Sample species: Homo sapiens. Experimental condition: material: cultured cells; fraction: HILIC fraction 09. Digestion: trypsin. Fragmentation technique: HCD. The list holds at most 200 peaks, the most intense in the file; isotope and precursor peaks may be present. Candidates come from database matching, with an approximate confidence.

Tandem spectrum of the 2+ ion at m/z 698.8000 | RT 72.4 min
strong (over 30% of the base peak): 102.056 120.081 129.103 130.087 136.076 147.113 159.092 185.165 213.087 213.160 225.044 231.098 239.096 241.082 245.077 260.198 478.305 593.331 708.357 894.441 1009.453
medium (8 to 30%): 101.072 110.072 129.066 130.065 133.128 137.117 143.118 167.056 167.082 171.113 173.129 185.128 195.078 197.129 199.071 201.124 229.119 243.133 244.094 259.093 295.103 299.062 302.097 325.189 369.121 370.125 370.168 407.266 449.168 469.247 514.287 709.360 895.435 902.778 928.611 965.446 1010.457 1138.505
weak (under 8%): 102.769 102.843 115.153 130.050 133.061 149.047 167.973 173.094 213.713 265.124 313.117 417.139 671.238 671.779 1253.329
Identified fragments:
147.113 → y1+
260.198 → y2+
407.266 → y3+
478.305 → y4+
593.331 → y5+
708.357 → y6+
894.441 → y7+
1138.505 → y9+
259.093 → b2+
129.103 → y1-H2O+
130.087 → y1-NH3+
241.082 → b2-H2O+
370.125 → b3-H2O+
671.238 → b5-H2O+
102.056 → a1+
231.098 → a2+
245.077 → int ED
302.097 → int DDA
417.139 → int DWD
449.168 → int DDAF
120.081 → imm. F
159.092 → imm. W
709.360 → y6+ iso1
Hits: {"EEEDWDDAFIK": "99%"}
PTMs: none
Calculated mass: 1395.5830 Da
Mass error: +1.7 ppm
Explained intensity: 57%
Order not fixed by the main ion series: E3-D4